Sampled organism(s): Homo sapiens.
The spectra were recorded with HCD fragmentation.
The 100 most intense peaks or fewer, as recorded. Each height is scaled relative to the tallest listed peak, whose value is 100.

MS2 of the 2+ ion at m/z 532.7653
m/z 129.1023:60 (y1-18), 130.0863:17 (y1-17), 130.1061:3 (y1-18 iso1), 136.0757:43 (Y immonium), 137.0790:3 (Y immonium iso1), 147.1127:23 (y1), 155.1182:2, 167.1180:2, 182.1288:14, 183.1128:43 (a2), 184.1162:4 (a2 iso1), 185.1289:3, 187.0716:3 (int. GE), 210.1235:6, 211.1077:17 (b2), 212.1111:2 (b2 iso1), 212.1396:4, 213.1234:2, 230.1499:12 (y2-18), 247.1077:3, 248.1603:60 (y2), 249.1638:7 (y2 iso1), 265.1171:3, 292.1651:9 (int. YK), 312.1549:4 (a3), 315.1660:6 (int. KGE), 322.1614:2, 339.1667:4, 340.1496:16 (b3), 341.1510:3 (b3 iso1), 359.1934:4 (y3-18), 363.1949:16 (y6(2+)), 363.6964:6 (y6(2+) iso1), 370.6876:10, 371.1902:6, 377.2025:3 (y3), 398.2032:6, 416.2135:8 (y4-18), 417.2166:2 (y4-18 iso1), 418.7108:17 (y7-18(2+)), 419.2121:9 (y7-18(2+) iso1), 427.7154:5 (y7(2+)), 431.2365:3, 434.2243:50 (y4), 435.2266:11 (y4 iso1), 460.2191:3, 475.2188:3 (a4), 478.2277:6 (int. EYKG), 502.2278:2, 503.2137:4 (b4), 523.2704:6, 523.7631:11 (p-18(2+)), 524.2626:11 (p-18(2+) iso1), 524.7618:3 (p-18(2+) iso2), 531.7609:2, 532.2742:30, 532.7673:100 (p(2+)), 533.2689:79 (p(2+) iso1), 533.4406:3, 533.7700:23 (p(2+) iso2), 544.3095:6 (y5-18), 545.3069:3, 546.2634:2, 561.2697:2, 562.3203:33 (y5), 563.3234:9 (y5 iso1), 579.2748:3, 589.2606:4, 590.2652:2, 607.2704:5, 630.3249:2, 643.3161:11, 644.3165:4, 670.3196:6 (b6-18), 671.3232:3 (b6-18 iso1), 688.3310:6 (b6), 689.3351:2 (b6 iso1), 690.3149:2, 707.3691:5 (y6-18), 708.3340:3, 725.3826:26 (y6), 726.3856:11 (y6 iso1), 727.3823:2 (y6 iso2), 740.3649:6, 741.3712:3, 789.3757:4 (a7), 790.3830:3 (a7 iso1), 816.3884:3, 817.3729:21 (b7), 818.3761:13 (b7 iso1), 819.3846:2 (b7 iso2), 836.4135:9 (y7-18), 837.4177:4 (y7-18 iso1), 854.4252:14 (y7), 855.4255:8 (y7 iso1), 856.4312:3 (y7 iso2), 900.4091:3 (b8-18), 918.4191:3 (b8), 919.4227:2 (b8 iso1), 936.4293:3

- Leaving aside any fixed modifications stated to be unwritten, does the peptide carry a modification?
  Yes, the peptide carries cyclisation to pyroglutamate on the N-terminus.

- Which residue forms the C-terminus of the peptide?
  Lysine, i.e. K.

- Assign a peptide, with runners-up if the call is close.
  [-17.0265]-QVEYKGETK (99%)

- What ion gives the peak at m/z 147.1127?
  Assignment for m/z 147.1127: y1, i.e. the last residue (K), charge 1+.

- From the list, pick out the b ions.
  b2, b3, b4, b6, b7 and b8.